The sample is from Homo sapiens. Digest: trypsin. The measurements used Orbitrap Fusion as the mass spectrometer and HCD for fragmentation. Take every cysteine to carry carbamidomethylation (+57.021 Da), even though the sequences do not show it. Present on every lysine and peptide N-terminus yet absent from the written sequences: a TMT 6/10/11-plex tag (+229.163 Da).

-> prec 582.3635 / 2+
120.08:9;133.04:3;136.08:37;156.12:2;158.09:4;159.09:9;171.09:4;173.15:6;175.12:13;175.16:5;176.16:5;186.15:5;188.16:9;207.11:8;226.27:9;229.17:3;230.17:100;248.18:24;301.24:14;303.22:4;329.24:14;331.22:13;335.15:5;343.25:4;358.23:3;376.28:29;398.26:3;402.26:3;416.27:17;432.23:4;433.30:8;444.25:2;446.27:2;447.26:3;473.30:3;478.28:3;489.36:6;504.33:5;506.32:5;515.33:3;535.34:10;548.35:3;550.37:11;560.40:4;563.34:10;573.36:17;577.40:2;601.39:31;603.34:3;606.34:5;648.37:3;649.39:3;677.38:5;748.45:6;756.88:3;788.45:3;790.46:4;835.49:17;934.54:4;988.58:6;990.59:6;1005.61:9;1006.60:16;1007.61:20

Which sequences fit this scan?
VSFPAGK
Estimated probability: 99%

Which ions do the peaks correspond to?
120.08 immonium F, 230.17 cleaved tag, 301.24 a1, 329.24 b1, 376.28 y1, 398.26 b2-H2O, 416.27 b2, 433.30 y2, 504.33 y3, 535.34 a3, 563.34 b3, 573.36 precursor-H2O^2, 601.39 y4, 748.45 y5, 788.45 b6, 835.49 y6